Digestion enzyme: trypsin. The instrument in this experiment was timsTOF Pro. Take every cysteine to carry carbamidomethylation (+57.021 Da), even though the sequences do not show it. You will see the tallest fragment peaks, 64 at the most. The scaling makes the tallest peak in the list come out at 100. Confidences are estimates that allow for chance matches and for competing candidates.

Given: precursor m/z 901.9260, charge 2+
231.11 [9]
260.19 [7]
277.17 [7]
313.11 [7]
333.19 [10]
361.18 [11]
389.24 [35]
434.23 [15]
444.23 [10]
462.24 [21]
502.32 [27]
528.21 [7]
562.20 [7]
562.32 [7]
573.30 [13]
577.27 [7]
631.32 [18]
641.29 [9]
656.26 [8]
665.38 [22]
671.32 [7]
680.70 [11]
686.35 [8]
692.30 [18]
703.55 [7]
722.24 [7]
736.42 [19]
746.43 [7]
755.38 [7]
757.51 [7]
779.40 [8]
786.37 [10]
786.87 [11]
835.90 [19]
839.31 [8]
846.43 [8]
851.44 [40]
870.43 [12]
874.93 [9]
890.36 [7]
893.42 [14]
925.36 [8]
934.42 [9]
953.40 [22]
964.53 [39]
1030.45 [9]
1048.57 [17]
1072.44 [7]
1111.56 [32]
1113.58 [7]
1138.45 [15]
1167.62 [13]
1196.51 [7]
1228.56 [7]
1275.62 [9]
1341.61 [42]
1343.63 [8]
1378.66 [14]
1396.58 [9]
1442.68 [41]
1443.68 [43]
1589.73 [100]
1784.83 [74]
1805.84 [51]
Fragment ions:
260.19  y2+
389.24  y3+
502.32  y4+
665.38  y5+
736.42  y6+
851.44  y7+
964.53  y8+
1111.56  y9+
1341.61  y11+
671.32  y11++
1442.68  y12+
1589.73  y13+
462.24  b5+
577.27  b6+
692.30  b7+
839.31  b8+
1138.45  b11+
786.37  y13-H2O++
786.87  y13-NH3++
835.90  y14-H2O++
444.23  b5-H2O+
893.42  parent-NH3++
1443.68  y12+ 13C
Interpretation: GGVFTDDM(+15.99)IDAYIELK (near certain, 99%)
Mods: oxidation on M8
Calculated mass: 1801.8444 Da
Mass error: -3.9 ppm
Matched intensity: 54%
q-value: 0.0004
Neutral mass: 1801.837 Da
Order taken from the database: G1-V3, L15-K16